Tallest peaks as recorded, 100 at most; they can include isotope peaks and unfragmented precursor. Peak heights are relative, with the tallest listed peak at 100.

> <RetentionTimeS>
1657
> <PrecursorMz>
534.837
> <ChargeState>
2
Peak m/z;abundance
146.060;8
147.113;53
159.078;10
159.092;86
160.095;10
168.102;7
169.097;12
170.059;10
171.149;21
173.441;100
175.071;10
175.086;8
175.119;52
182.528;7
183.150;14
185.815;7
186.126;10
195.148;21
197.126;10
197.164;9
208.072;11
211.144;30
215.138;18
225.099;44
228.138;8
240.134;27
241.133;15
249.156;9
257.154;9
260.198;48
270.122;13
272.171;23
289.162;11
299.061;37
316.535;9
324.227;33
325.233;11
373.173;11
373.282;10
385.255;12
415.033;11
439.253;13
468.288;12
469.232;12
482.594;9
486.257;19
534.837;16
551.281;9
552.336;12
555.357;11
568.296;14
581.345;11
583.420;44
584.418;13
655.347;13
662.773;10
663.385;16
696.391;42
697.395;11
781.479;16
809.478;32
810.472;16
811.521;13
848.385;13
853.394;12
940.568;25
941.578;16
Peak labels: 147.113 y1, 260.198 y2, 373.282 y3, 583.420 y5, 811.521 y7, 940.568 y8, 373.173 b3, 486.257 b4, 696.391 b6, 809.478 b7, 240.134 b2-H2O, 469.232 b4-NH3, 781.479 a7, 534.837 p^2, 324.227 IPL internal, 439.253 DIPL internal, 325.233 IPL internal M+1, 584.418 y5 M+1, 697.395 b6 M+1, 941.578 y8 M+1
Putative peptide: KEDIPLIIK 99%
Modifications: none
Chemical formula: C50H89N11O14
Intensity explained: 36%
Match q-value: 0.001
Taxon: Clostridioides difficile
Measured neutral mass: 1067.659 Da
Order taken from the database: P5-L6

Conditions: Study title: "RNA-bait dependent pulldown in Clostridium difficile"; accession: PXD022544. Biological source: Clostridioides difficile 630. The sample: strain: 630; material: cell lysate; extract: RNA-bait pull-down eluate (streptavidin beads). Enzyme: trypsin. The spectra come from Orbitrap Fusion, and fragmentation was by HCD.